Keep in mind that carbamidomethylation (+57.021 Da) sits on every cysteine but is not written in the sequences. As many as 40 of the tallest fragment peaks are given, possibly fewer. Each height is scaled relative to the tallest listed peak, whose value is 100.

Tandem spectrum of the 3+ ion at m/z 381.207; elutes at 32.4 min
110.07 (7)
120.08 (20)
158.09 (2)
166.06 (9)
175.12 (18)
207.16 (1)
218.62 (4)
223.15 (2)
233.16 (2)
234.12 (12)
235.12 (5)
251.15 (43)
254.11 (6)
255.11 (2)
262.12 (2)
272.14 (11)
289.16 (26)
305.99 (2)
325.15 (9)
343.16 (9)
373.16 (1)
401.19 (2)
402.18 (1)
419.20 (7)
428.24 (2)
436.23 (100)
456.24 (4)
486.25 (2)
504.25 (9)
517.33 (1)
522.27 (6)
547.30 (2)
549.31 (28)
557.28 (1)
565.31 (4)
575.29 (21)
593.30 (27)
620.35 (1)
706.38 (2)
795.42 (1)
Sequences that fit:
1) IHPSSALFNR 0.99
Modified residues: none; Share of listed intensity explained: 89%; Bonds covered: 6 of 9; Taxon: Homo sapiens
Annotated peaks: 110.07 = Imm-H | 120.08 = Imm-F | 158.09 = y1-17 | 175.12 = y1 | 218.62 = y3(2+) | 223.15 = a2 | 234.12 = internal FN-28 | 235.12 = internal HP | 251.15 = b2 | 262.12 = internal FN | 272.14 = y2-17 | 289.16 = y2 | 343.16 = internal PSSA | 419.20 = y3-17 | 436.23 = y3 | 456.24 = internal PSSAL | 504.25 = b5-18 | 522.27 = b5 | 549.31 = y4 | 565.31 = a6 | 575.29 = b6-18 | 593.30 = b6 | 620.35 = y5 | 706.38 = b7

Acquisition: The sample originates from Homo sapiens. Note that fragmentation was by HCD.